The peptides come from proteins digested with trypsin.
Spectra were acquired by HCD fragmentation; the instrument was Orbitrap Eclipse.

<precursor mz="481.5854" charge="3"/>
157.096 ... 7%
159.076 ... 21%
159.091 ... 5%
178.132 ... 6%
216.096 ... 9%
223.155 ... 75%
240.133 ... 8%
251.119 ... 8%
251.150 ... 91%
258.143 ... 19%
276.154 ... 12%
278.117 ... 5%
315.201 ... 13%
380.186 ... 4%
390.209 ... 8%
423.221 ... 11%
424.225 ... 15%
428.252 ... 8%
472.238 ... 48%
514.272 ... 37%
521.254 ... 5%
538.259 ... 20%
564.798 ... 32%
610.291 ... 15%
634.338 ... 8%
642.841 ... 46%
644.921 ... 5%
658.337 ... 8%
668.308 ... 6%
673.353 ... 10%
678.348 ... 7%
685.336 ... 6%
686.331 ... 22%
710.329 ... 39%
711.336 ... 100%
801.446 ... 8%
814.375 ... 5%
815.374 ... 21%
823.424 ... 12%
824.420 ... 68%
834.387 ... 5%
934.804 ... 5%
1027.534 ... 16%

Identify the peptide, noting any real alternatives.
SAGVTPEKGDVSPAK, 99%

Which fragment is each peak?
mz,ion
159.076,b2
216.096,b3
240.133,internal GVT-H2O
251.150,y5 2+
258.143,internal GVT
315.201,y3
514.272,y10 2+
521.254,b11 2+
564.798,y11 2+
634.338,y13-NH3 2+
642.841,y13 2+
673.353,y7
678.348,y14 2+
801.446,y8
1027.534,y10
Likely co-fragmented peptide: HLTGEFEK (2+), giving y2 276.154, y3 423.221, b5 538.259, y6 710.329, b7 814.375